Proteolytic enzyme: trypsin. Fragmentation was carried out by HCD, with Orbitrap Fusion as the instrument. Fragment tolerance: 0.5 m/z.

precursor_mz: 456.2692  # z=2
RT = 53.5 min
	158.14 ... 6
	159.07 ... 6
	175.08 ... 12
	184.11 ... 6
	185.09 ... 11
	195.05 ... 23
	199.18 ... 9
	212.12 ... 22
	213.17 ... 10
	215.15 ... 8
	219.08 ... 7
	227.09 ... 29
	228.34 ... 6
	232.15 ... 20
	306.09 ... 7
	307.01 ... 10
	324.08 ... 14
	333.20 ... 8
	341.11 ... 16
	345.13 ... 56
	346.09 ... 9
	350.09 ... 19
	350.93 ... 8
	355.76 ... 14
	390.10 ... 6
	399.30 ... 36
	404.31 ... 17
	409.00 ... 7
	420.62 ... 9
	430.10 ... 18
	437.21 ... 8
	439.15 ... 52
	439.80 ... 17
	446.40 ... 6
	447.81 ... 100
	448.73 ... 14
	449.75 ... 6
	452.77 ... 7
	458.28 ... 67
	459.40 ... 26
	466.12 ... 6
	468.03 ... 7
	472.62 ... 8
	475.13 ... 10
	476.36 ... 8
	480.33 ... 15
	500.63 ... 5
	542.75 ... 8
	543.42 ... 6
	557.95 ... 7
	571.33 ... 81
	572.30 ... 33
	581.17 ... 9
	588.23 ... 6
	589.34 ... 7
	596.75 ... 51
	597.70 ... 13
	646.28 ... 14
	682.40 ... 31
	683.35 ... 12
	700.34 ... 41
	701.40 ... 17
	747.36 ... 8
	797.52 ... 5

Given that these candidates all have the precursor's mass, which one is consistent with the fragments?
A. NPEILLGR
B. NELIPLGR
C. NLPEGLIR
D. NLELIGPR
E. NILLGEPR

A, peptide NPEILLGR.

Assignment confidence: 0.99
Fragment matches: 158.14: y1-NH3, 175.08: y1, 184.11: a2, 195.05: b2-NH3, 212.12: b2, 215.15: y2-NH3, 232.15: y2, 324.08: b3-NH3, 341.11: b3, 345.13: y3, 399.30: y7(2+), 437.21: b4-NH3, 458.28: y4, 459.40: y4+i, 571.33: y5, 572.30: y5+i, 700.34: y6, 701.40: y6+i, 797.52: y7